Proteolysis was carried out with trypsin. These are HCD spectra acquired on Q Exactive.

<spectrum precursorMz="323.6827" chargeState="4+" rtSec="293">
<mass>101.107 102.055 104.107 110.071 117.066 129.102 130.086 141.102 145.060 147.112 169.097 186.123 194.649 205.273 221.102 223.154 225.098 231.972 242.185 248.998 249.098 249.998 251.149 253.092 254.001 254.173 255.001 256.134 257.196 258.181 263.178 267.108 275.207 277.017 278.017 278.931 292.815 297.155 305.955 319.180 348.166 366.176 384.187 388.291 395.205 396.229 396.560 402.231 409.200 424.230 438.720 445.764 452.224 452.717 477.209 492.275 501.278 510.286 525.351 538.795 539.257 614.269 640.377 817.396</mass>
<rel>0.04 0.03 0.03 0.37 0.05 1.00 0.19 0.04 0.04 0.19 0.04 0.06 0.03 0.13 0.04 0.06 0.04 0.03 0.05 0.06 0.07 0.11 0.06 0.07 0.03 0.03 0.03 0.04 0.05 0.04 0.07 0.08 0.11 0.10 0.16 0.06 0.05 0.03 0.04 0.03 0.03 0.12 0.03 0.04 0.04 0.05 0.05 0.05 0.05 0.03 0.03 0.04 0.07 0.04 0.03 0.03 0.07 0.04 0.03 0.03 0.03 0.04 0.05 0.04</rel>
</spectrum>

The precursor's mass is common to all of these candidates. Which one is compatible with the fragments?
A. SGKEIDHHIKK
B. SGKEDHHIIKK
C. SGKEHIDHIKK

SGKEHIDHIKK (C). The counts of b and y ions that match are 12 for A, 9 for B and 14 for C.

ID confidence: near certain
Peak labels: 147.11: y1 +K; 275.21: y2 +K; 388.29: y3 +I; 194.65: y3 2+; 525.35: y4 +H; 263.18: y4 2+; 640.38: y5 +D; 445.76: y7 2+ +HI; 510.29: y8 2+ +E; 402.23: y10 3+ +GK; 145.06: b2 +SG; 539.26: b5 +KEH; 384.19: b7 2+ +ID; 452.72: b8 2+ +H; 129.10: y1-H2O; 130.09: y1-NH3; 257.20: y2-H2O; 258.18: y2-NH3; 501.28: y8-H2O 2+; 117.07: a2; 319.18: p-H2O 4+; 366.18: int. HID; 395.21: int. KEH; 452.22: int. GKEH; 101.11: K immonium; 102.06: E immonium; 110.07: H immonium